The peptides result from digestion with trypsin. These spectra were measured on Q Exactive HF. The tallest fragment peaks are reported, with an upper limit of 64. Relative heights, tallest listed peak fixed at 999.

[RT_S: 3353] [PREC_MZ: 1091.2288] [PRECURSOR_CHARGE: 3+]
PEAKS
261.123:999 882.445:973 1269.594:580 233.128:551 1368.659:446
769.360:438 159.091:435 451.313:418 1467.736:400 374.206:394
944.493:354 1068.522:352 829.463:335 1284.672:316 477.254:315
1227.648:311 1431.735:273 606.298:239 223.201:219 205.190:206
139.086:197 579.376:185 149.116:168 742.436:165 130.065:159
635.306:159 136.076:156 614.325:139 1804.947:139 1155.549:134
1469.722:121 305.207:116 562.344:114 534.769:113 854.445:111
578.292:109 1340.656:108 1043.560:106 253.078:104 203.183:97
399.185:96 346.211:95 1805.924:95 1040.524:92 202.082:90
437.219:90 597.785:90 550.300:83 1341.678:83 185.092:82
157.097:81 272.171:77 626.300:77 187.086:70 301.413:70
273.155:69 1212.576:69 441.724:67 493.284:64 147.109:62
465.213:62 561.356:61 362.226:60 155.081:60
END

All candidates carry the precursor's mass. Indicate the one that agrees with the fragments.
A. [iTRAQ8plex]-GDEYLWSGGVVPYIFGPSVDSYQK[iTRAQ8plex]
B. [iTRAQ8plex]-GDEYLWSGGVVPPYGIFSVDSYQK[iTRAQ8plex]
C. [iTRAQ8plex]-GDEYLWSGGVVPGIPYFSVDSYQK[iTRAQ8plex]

A, that is, [iTRAQ8plex]-GDEYLWSGGVVPYIFGPSVDSYQK[iTRAQ8plex]. Tally of matched b and y ions: 22 for A, 18 for B and 18 for C.

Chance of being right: 99%
Annotation: Y immonium 136.08, internal GP 155.08, internal GV 157.10, W immonium 159.09, internal PS 185.09, internal SGG 202.08, internal PY-CO 233.13, internal PY 261.12, b1 362.23, internal PYI 374.21, internal PSVD 399.19, y1 451.31, b2 477.25, y2-NH3 562.34, internal PYIFG 578.29, y2 579.38, b3 606.30, y8(2+) 614.33, y3 742.44, b4 769.36, y4 829.46, y12(2+) 854.45, b5 882.45, y5 944.49, a6 1040.52, y6 1043.56, b6 1068.52, b7 1155.55, b8 1212.58, y8 1227.65, b9 1269.59, y9 1284.67, b10 1368.66, y10 1431.74, b11 1467.74, y13 1804.95